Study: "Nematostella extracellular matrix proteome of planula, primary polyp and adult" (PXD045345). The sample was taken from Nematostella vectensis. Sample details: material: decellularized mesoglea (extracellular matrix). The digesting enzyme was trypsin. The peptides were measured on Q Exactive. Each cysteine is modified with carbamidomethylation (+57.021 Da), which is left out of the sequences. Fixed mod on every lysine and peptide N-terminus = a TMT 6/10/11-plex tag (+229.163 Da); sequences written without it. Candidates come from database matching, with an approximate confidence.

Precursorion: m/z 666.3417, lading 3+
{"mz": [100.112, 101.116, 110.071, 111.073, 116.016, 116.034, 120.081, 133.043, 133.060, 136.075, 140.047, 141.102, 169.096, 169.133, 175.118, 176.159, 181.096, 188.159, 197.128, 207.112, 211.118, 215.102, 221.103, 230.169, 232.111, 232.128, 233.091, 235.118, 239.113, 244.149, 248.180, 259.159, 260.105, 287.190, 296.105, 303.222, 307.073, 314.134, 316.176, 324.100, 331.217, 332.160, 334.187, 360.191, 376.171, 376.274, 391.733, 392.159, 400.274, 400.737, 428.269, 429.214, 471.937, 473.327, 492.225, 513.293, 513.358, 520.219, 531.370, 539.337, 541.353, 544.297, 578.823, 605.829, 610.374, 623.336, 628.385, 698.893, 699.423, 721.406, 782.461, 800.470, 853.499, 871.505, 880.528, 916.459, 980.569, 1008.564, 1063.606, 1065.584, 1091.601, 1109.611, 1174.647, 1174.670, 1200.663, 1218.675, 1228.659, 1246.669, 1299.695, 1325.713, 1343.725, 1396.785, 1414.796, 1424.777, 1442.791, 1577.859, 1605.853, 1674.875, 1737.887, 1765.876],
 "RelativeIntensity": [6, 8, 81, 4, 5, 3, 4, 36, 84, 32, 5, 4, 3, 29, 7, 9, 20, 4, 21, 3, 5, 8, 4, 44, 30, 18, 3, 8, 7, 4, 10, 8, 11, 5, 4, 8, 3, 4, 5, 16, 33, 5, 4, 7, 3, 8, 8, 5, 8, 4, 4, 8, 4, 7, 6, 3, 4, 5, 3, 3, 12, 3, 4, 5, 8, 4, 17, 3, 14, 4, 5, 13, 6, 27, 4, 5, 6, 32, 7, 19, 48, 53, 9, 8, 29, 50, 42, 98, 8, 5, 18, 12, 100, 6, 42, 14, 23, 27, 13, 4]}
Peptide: TPLSATAHTHPVYCVN
Estimated confidence: 99%
Also possible: none close
Mass error: -0.3 ppm; Explained intensity: 78%; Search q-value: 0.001; Protein match: Cytoplasmic dynein 1 intermediate chain 2 (NEMVEDRAFT_v1g158934, A7RI29); Residues: 226-241; Order taken from the database: none
Assigned peaks:
- y1 +N, 133.060
- y2 +V, 232.128
- y3 +C, 392.159
- b1 +T, 331.217
- b2 +P, 428.269
- b3 +L, 541.353
- b4 +S, 628.385
- b5 +A, 699.423
- b6 +T, 800.470
- b7 +A, 871.505
- b8 +H, 1008.564
- b9 +T, 1109.611
- b10 +H, 1246.669
- b11 +P, 1343.725
- b12 +V, 1442.791
- b13 +Y, 1605.853
- b14 +C, 1765.876
- y1-NH3, 116.034
- y2-NH3, 215.102
- b4-H2O, 610.374
- b6-H2O, 782.461
- b7-H2O, 853.499
- b9-H2O, 1091.601
- b10-H2O, 1228.659
- b11-H2O, 1325.713
- b12-H2O, 1424.777
- a1, 303.222
- a2, 400.274
- a3, 513.358
- a8, 980.569
- a10, 1218.675
- a12, 1414.796
- a13, 1577.859
- a14, 1737.887
- internal-PV-CO, 169.133
- internal-PV, 197.128
- internal-HT-CO, 211.118
- internal-HT-H2O, 221.103
- internal-CV-CO, 232.111
- internal-HP, 235.118
- internal-HT, 239.113
- internal-CV, 260.105
- internal-YC-CO, 296.105
- internal-YC, 324.100
- internal-HPV, 334.187
- internal-PVY, 360.191
- internal-HTH, 376.171
- internal-PVYC, 520.219
- imm. H, 110.071
- imm. C(cam), 133.043
- imm. Y, 136.075
- whole tag, 230.169